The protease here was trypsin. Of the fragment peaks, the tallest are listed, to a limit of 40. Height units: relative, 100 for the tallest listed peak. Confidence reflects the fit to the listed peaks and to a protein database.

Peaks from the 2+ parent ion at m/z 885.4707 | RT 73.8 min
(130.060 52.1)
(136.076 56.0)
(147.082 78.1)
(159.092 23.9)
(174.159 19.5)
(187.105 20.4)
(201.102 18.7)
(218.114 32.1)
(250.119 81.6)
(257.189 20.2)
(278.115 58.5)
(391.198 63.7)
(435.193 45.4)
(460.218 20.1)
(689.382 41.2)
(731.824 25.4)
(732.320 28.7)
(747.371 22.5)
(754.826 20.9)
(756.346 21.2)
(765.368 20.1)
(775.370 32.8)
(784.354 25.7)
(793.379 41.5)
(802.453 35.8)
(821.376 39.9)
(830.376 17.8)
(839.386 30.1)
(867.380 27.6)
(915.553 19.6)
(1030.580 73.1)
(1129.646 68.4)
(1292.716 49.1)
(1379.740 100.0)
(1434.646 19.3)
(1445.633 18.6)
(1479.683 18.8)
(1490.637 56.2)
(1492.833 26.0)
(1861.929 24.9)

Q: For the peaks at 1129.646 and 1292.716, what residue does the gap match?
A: The step is 163.070; tyrosine (Y) has residue mass 163.063 and matches it.

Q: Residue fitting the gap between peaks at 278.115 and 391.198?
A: The gap comes to 113.083. The residue that fits is leucine or isoleucine (L/I), residue mass 113.084.

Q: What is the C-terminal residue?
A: Residue: lysine (K).

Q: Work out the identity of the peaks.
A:
m/z 689.382: y6+
m/z 915.553: y8+
m/z 1030.580: y9+
m/z 1129.646: y10+
m/z 1292.716: y11+
m/z 1379.740: y12+
m/z 1492.833: y13+
m/z 278.115: b2+
m/z 391.198: b3+
m/z 460.218: b4-H2O+
m/z 250.119: a2+
m/z 136.076: Imm-Y

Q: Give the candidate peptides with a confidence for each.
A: NYLSYVDLITNEVVK (99%)

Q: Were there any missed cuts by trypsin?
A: Missed sites: 0.

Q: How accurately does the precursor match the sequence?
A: We calculate m/z 885.4696, so the error is +1.2 ppm.

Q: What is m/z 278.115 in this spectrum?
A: The peak at m/z 278.115 is the ion b2+, which here means the first 2 residues (NY), charge 1+.

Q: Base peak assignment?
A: Ion: y12+. m/z: 1379.740. Corresponds to the last 12 residues (SYVDLITNEVVK), charge 1+.